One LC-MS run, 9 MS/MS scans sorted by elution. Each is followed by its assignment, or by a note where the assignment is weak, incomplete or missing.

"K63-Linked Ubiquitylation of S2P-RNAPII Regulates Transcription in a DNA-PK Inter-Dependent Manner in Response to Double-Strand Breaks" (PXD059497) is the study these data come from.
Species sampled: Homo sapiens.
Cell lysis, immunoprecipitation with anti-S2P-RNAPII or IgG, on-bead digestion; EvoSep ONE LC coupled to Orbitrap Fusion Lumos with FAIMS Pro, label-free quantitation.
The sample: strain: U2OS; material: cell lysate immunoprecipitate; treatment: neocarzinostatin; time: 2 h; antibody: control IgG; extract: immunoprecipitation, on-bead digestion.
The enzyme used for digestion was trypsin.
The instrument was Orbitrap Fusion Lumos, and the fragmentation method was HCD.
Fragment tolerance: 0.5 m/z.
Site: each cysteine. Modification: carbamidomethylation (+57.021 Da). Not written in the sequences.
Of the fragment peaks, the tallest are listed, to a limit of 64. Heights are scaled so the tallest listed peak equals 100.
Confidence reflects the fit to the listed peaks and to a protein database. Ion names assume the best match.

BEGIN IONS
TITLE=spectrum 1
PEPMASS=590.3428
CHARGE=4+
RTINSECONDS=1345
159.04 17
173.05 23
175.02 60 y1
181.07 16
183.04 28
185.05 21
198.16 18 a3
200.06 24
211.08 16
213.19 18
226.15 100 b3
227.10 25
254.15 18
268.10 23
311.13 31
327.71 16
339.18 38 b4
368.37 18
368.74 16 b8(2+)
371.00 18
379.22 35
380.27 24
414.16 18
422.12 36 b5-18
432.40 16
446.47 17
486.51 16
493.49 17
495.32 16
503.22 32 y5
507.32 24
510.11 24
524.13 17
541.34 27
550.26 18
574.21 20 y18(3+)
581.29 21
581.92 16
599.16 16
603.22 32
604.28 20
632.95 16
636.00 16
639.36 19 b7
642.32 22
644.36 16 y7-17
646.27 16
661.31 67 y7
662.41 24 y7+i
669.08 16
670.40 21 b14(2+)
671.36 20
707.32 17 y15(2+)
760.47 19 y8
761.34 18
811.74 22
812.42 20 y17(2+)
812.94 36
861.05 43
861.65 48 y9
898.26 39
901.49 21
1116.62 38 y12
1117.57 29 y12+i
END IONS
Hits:
* PGALTAKPPLAPKPGTTVASGVTAR: 99%
Mods: none
Error: -0.4 ppm
Observed mass: 2357.342 Da
Stretches of unproven order: P1-A3, T5-K7, P9-L10, A11-K13, G15-T16, A19-S20, G21-A24

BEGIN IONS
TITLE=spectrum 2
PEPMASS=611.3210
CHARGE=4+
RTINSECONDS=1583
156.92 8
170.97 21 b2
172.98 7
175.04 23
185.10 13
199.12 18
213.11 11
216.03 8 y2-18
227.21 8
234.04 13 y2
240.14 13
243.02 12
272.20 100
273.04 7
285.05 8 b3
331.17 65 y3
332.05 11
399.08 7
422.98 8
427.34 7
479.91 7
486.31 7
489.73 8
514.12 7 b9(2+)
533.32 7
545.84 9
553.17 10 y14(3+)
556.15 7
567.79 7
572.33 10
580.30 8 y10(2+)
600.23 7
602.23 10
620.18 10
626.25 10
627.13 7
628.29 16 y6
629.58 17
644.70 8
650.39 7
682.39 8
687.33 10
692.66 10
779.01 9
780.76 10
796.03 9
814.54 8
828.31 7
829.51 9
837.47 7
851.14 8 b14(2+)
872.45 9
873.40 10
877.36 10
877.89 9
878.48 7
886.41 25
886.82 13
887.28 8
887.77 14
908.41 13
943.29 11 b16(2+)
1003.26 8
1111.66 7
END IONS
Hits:
* LGNDFHTNKRVCEEIAIIPSK at M+1: 98%
Mods: only the fixed ones
Observed mass: 2441.255 Da (M+1 peak)
Stretches of unproven order: L1-G2, D4-T7, N8-K9, R10-V11, C12-E14, S20-K21

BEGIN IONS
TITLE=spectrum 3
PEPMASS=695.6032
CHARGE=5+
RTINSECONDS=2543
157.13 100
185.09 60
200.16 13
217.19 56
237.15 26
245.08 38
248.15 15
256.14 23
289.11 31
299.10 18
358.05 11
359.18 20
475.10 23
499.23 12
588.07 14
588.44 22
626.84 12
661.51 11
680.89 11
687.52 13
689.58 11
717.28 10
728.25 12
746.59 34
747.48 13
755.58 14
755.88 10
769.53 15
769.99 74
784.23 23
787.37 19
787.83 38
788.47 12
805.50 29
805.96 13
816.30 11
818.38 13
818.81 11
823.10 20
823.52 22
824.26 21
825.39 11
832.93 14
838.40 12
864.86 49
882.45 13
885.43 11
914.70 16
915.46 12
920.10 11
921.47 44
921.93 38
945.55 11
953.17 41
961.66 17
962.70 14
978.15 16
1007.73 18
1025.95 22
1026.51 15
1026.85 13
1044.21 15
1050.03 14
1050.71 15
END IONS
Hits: unidentified
Observed mass: 3472.980 Da

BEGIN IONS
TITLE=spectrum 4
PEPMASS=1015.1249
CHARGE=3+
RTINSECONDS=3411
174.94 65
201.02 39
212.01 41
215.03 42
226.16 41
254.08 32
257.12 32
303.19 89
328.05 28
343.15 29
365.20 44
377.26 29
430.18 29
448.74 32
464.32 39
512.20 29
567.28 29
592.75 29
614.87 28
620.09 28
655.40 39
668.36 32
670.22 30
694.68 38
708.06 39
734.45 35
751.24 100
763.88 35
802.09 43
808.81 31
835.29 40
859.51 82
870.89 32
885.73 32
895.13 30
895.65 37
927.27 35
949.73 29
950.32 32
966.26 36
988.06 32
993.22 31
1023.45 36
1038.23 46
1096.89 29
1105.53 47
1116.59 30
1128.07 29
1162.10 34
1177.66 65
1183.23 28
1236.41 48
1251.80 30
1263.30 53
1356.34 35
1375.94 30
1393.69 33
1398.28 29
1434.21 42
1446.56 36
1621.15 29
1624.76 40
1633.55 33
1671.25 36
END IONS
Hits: no peptide assigned
Observed mass: 3042.353 Da

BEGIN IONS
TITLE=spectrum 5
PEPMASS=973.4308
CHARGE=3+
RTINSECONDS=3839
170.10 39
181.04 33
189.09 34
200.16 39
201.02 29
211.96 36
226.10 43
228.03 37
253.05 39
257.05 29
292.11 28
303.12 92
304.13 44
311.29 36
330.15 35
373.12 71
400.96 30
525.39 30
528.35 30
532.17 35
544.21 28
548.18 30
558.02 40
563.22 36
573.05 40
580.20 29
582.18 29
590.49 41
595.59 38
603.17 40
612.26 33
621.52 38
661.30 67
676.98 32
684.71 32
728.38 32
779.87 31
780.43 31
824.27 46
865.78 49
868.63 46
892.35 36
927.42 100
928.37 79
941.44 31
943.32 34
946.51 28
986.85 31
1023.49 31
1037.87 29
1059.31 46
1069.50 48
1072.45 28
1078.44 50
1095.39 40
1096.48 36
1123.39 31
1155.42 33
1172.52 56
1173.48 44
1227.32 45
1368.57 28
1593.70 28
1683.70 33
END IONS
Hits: unidentified
Observed mass: 2917.271 Da

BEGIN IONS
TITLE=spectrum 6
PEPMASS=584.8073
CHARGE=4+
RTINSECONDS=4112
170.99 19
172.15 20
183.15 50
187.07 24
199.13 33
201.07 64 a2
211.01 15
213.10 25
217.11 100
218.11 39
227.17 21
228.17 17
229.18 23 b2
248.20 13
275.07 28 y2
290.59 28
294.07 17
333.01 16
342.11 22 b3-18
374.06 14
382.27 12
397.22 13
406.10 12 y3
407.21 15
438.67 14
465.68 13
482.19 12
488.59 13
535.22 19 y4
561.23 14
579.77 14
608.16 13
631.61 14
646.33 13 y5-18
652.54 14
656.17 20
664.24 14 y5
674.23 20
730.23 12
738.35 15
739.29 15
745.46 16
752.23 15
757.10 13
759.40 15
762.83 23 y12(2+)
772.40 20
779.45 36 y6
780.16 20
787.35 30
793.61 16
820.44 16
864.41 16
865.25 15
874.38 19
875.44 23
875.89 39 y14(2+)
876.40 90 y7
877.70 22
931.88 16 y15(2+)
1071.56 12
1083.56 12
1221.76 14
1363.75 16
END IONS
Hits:
* EVMLILIREFQSPDEEMKK at M+1: 99%
Mods: none
Observed mass: 2335.200 Da (M+1 peak)
Stretches of unproven order: E1-V2, M3-L4, R8-S12

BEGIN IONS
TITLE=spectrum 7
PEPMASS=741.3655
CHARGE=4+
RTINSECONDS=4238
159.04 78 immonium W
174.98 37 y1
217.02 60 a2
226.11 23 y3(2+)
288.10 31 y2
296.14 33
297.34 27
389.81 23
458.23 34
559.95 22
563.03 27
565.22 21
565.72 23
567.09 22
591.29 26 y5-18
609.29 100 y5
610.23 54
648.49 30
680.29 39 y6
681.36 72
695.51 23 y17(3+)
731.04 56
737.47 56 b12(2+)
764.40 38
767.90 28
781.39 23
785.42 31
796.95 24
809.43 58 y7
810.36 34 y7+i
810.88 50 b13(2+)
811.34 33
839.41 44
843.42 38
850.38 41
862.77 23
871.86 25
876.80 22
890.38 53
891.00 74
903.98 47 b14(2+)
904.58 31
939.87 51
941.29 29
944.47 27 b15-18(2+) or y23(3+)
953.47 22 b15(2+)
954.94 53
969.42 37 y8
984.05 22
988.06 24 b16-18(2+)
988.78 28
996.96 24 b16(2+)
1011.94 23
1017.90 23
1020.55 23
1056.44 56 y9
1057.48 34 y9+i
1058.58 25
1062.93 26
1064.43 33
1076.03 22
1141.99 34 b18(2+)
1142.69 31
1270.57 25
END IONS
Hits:
* MIEYDPERRLGIFWVSCEAGTYIR at M+1: 99%
Mods: only the fixed ones
Observed mass: 2961.433 Da (M+1 peak)
Stretches of unproven order: M1-E7, R8-I12, G20-T21

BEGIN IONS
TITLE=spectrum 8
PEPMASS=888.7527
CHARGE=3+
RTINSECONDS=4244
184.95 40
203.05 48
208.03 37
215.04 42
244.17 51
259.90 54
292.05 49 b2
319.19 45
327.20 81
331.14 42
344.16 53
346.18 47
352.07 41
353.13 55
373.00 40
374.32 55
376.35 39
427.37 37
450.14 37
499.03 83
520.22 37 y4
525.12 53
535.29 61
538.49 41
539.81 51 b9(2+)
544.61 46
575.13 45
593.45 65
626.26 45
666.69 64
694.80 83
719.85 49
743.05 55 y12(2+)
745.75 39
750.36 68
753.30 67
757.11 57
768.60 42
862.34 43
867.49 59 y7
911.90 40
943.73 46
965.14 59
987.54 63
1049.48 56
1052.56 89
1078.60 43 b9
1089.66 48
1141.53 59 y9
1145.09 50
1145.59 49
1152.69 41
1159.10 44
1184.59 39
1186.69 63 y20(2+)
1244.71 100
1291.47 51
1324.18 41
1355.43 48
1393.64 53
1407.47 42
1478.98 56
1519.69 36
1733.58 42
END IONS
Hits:
* KYSHGDKDFTEDVNCAFEFLLK at M+1: 50%
Observed mass: 2663.236 Da (M+1 peak)

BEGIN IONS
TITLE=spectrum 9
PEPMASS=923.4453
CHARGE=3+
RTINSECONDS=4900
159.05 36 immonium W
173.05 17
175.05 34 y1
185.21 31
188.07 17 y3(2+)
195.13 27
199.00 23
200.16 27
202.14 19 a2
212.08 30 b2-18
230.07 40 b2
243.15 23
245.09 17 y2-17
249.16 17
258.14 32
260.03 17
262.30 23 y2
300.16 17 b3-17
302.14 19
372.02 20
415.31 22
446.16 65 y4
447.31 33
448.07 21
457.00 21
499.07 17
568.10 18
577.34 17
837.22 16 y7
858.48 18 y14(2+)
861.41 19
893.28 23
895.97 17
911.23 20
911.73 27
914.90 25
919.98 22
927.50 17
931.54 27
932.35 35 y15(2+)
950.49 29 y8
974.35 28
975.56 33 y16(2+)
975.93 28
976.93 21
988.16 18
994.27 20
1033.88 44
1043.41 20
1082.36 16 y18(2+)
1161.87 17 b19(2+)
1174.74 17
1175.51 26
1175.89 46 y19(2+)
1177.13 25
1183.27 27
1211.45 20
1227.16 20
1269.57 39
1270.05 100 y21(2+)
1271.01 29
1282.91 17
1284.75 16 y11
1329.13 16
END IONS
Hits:
* TQSTWVDSFFRQNGYLEFDALSR at M+1: 95%
Mods: none
Observed mass: 2767.314 Da (M+1 peak)
Stretches of unproven order: T1-Q2, S3-T4, V6-D7, F10-Q12, N13-Y15, E17-D19